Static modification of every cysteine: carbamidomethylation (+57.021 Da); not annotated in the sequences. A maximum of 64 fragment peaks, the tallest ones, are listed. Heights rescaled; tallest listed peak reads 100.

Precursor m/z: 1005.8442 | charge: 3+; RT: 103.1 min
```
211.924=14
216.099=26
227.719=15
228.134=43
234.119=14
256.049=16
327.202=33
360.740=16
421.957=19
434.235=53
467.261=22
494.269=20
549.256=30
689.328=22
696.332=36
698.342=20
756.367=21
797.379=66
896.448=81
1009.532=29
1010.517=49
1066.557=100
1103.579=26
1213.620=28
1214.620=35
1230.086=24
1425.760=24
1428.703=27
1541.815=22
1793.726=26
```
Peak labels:
434.235	y4+
696.332	y6+
797.379	y7+
896.448	y8+
1009.532	y9+
1066.557	y10+
1213.620	y11+
1428.703	y13+
228.134	b2+
327.202	b3+
467.261	b5-H2O+
216.099	internal TN
1214.620	y11+ M+1
Best match: NIVSAVTNNMPLWFTNFGLVTFDTTGR
Conf.: 90%
Alternative assignments: none found
Modified residues: none
Molecular formula: C137H207N35O40S
Error: +4.9 ppm

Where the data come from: Proteolysis: trypsin. Precursors were fragmented using HCD.